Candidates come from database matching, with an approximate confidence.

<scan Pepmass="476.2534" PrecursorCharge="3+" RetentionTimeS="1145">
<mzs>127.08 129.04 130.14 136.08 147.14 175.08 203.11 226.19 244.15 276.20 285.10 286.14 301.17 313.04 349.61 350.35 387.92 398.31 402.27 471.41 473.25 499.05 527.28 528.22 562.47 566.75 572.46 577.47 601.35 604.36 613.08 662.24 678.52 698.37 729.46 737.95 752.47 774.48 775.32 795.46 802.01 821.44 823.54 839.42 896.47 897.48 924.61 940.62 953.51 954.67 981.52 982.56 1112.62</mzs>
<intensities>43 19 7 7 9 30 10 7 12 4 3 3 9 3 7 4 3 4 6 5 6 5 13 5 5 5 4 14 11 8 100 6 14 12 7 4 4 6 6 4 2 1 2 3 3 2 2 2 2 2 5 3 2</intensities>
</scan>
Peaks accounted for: 129.04 y1-H2O; 147.14 y1; 175.08 a2; 203.11 b2; 226.19 y2-H2O; 244.15 y2; 301.17 y3; 402.27 y4; 473.25 y5; 527.28 y6-NH3; 528.22 y6-NH3+i; 577.47 y12(2+); 601.35 y7; 613.08 y13(2+); 678.52 y14(2+); 698.37 y8; 729.46 b7; 940.62 y10
Sequences that fit: {"AMAGRLEPGAATGPK": 0.99}
Formula: C60H103N19O19S
Calculated monoisotopic mass: 1425.7398 Da
Mass error: -1.0 ppm
Intensity explained: 61%
Backbone bonds with an ion: 11 of 14
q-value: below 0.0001
Protein's organism: Mus musculus

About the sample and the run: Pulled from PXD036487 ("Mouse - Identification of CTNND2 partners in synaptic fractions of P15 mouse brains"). The sample derives from Mus musculus. Proteolysis was carried out with trypsin. The spectra come from Orbitrap Fusion, and fragmentation was by HCD. Expect fragment mass errors of up to 0.5 m/z.